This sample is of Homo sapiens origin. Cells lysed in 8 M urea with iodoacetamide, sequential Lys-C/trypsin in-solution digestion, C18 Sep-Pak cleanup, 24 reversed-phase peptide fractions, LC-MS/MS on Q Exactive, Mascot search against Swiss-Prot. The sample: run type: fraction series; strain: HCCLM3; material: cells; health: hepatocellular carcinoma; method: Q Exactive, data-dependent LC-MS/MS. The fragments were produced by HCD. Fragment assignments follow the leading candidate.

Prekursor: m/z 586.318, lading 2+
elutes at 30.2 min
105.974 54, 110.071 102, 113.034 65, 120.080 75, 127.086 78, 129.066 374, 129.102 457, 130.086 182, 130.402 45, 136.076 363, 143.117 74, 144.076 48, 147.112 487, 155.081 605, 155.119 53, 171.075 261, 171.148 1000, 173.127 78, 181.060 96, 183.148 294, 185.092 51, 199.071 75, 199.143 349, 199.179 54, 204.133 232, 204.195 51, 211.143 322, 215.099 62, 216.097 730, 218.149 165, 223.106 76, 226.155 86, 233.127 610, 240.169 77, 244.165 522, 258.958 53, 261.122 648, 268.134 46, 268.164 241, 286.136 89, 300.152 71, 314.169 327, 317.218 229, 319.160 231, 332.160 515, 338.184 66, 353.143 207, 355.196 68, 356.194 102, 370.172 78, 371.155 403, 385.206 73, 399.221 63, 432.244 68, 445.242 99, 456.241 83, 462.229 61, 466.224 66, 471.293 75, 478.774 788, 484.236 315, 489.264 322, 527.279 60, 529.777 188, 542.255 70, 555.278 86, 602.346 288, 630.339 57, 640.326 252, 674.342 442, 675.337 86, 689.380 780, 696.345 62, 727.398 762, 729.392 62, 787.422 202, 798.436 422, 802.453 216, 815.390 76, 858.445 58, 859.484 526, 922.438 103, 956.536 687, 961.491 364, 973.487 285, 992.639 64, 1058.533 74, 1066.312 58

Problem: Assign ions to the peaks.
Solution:
y1 +K	147.112
y2 +A	218.149
y3 +V	317.218
y4 +D	432.244
y5 +G	489.264
y6 +I	602.346
y7 +S	689.380
y9 +GI	859.484
y10 +P	956.536
y10^2	478.774
b2 +TN	216.097
b4 +PG	370.172
y1-H2O	129.102
y1-NH3	130.086
y11-NH3^2	527.279
b2-NH3	199.071
b4-NH3	353.143
b5-NH3	466.224
int PGI	268.164
int IGD	286.136
int PGIS	355.196
int IGDV	385.206

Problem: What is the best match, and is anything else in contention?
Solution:
1. TNPGISIGDVAK - 99%

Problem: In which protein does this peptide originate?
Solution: High mobility group protein B3 (HMGB3, O15347), residues 114 to 125.

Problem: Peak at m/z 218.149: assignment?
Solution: Peak m/z 218.149 -> y2: the last 2 residues (AK), charge 1+.

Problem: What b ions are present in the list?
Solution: b2 and b4.

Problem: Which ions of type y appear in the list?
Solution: y1, y2, y3, y4, y5, y6, y7, y9 and y10.